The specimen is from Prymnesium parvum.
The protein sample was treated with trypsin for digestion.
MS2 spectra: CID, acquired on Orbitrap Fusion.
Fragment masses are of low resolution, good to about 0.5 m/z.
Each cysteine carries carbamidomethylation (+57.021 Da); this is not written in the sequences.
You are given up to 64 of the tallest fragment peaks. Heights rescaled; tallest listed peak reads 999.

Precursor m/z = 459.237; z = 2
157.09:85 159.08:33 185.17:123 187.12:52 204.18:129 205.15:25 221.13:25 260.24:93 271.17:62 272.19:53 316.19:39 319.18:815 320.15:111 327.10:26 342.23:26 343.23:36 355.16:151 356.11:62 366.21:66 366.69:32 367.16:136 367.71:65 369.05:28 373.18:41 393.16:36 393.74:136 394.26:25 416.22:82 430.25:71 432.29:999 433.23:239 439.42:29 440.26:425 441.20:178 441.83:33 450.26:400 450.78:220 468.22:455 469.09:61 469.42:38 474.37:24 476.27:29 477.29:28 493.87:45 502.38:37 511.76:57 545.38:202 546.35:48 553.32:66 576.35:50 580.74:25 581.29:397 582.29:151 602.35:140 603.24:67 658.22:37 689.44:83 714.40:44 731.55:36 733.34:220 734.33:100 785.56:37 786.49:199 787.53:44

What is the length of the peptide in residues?
8 residues.

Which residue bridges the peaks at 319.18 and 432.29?
A gap of 113.11 fits leucine or isoleucine (L/I), residue mass 113.08.

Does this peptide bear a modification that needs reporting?
Nope.

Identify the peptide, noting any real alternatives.
1. EGWIIDGK	0.99

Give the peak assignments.
204.18 is y_2 | 319.18 is y_3 | 355.16 is b_3-H2O | 373.18 is b_3 | 432.29 is y_4 | 433.23 is y_4 iso1 | 450.26 is p-H2O++ | 468.22 is b_4-H2O | 469.09 is b_4-H2O iso1 | 545.38 is y_5 | 546.35 is y_5 iso1 | 581.29 is b_5-H2O | 582.29 is b_5-H2O iso1 | 731.55 is y_6

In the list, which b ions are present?
b3.

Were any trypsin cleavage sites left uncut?
Missed cleavages: none.